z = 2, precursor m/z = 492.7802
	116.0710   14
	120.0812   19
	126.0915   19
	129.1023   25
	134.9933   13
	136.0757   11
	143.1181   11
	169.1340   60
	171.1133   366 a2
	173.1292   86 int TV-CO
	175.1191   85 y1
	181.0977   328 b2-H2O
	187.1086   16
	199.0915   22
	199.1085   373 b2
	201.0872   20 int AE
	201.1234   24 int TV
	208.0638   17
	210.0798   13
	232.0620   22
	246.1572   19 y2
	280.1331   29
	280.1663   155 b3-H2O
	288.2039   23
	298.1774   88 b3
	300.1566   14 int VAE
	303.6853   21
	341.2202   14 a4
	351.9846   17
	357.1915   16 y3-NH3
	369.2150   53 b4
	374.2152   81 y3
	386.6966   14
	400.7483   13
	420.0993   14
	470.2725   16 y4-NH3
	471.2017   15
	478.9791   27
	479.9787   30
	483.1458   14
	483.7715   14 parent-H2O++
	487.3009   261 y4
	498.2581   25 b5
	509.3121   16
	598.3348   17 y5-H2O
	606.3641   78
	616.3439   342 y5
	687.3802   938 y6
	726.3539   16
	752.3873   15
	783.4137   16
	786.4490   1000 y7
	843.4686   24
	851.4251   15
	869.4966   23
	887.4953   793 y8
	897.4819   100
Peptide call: PTVAELQAR
Probability: 99%
Mods: none | Chemical formula: C42H73N13O14 | Precursor error: +5.9 ppm | Protein's organism: Homo sapiens | Observed mass: 983.546 Da

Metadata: Derived from Homo sapiens. Proteolysis was carried out with trypsin. Method used for fragmentation: HCD.